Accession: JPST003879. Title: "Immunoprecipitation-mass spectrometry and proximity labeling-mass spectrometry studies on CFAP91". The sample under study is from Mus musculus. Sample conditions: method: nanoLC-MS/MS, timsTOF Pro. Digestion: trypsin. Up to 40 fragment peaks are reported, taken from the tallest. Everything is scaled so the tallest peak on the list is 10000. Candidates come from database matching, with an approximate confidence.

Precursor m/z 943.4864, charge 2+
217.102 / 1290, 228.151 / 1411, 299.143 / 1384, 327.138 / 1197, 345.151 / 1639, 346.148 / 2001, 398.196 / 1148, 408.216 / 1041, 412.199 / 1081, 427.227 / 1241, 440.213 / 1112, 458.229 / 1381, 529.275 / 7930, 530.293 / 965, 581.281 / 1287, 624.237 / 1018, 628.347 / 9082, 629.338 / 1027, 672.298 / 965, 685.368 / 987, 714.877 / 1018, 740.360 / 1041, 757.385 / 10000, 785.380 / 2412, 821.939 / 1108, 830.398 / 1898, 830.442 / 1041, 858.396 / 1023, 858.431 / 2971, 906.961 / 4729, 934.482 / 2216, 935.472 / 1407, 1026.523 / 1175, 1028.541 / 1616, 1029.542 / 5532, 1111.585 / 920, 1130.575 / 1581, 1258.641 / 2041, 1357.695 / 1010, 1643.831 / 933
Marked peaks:
| m/z | ion |
|---|---|
| 1028.541 | y9 |
| 1258.641 | y11 |
| 1357.695 | y12 |
| 714.877 | y13 2+ |
| 821.939 | y15 2+ |
| 345.151 | b2 |
| 529.275 | b4 |
| 628.347 | b5 |
| 757.385 | b6 |
| 858.431 | b7 |
| 1026.523 | b9 |
| 1111.585 | y10-H2O |
| 830.442 | a7 |
| 934.482 | precursor-H2O 2+ |
| 672.298 | int. PAC[+57.0215]TLE |
Candidate: [+57.0215]-WTLAVETPAC[+57.0215]TLELPK
Assignment confidence: 0.90
Not ruled out: none close
Modifications: carbamidomethylation on the N-terminus and carbamidomethylation on C10 | Share of listed intensity explained: 53% | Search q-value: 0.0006 | Stretches of unproven order: P8-A9, C10-K16